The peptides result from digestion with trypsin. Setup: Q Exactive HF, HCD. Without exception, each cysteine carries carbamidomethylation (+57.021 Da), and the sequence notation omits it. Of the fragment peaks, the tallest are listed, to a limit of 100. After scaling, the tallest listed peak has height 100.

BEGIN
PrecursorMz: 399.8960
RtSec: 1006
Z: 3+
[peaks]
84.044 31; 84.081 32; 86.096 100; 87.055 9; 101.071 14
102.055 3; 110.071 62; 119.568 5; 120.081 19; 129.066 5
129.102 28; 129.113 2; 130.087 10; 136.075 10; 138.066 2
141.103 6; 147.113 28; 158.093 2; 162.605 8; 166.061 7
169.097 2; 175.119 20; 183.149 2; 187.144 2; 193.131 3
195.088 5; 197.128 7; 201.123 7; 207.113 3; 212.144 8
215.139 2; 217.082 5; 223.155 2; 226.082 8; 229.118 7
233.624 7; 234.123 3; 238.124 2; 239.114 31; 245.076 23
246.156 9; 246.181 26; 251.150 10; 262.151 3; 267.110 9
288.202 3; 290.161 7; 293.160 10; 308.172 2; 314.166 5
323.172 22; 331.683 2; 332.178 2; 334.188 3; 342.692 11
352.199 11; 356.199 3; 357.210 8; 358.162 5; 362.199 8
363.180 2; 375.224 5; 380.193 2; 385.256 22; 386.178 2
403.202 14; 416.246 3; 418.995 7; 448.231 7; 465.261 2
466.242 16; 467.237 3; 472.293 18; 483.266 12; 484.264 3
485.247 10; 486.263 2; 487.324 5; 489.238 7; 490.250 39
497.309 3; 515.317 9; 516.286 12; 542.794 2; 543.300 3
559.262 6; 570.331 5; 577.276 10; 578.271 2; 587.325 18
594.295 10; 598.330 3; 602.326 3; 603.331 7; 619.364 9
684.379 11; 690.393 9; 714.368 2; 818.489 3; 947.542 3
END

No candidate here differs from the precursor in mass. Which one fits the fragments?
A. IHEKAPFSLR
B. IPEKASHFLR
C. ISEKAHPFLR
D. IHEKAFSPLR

IHEKAFSPLR, choice D. Series b and y, matched ions: 10 for A, 3 for B, 4 for C and 13 for D.

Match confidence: near certain, 99%
Matched peaks: 84.044 is immonium E-18, 84.081 is immonium K-17, 86.096 is immonium L/I, 102.055 is immonium E, 110.071 is immonium H, 120.081 is immonium F, 129.113 is immonium R, 158.093 is y1-17, 175.119 is y1, 193.131 is y3^2, 223.155 is a2, 251.150 is b2, 288.202 is y2, 290.161 is b5^2, 352.199 is a3, 362.199 is y9^3, 380.193 is b3, 385.256 is y3, 465.261 is y8-18^2, 472.293 is y4, 542.794 is y9^2, 543.300 is y9^2 isotope, 602.326 is y5-17, 619.364 is y5, 690.393 is y6, 818.489 is y7, 947.542 is y8
Another precursor seems to contribute: HTLNQIDEVK [z=3] - 147.113 is y1, 239.114 is b2, 246.181 is y2, 375.224 is y3, 466.242 is b4, 490.250 is y4, 594.295 is b5, 603.331 is y5